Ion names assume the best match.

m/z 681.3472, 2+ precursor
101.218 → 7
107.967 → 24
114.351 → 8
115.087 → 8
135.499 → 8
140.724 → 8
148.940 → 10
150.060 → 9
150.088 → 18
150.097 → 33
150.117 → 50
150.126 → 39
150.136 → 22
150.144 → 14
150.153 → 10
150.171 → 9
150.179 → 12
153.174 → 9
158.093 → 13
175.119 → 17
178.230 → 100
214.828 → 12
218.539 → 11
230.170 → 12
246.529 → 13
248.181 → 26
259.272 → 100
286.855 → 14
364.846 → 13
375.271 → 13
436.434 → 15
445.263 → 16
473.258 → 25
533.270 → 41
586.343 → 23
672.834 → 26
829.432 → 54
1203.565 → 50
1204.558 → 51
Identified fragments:
m/z 175.119: y_1 +R
m/z 533.270: y_5
m/z 473.258: b_2 +[TMT6plex]-NE
m/z 586.343: b_3 +I
m/z 829.432: b_5 +QD
m/z 158.093: y_1-17
m/z 445.263: a_2
m/z 672.834: prec-17^2+
m/z 230.170: tag ion
Suggested sequence: [TMT6plex]-NEIQDESAAR
Estimated confidence: 0.90
Next best: none
PTMs: a TMT 6/10/11-plex tag on the N-terminus
Precursor mass error: +0.9 ppm
Share of listed intensity explained: 24%
Bonds covered: 4 of 9
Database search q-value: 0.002
From protein: Small, acid-soluble spore protein Tlp (tlp, Q45060)
Neutral mass: 1360.680 Da

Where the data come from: The sample under study is from Bacillus subtilis PY79. Sample conditions: strain: PY79; material: mature spores; extract: high pH reversed-phase peptide fraction; fraction: 8. The peptides come from proteins digested with trypsin. Spectrometer: Orbitrap Fusion.